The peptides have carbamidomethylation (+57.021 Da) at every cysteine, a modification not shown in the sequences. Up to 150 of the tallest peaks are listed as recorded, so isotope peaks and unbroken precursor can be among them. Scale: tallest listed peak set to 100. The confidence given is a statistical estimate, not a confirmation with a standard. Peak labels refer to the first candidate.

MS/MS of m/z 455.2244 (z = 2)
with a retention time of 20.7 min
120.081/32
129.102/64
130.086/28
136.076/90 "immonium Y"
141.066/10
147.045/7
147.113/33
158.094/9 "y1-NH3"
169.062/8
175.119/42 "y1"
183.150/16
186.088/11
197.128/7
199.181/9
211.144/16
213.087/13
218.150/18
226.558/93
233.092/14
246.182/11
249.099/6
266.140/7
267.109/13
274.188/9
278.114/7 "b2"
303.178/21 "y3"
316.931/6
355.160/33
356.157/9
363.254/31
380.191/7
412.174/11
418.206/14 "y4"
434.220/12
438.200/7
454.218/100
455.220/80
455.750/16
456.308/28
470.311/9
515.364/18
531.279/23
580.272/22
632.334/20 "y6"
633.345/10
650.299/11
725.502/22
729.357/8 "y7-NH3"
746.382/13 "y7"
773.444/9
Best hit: YNTLDGAR (confidence 99%)
Modified residues: none | Molecular formula: C38H60N12O14 | Monoisotopic mass: 908.4352 Da | Mass error: -1.0 ppm | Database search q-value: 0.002 | Taxon: Fervidobacterium changbaicum | Precursor neutral mass: 908.434 Da

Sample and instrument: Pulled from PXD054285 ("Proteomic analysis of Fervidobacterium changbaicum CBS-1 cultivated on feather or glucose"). Sample from Fervidobacterium changbaicum. Experimental condition: strain: CBS-1; genome: CP026721. Protease: trypsin. The measurements were made on Orbitrap Exploris 480.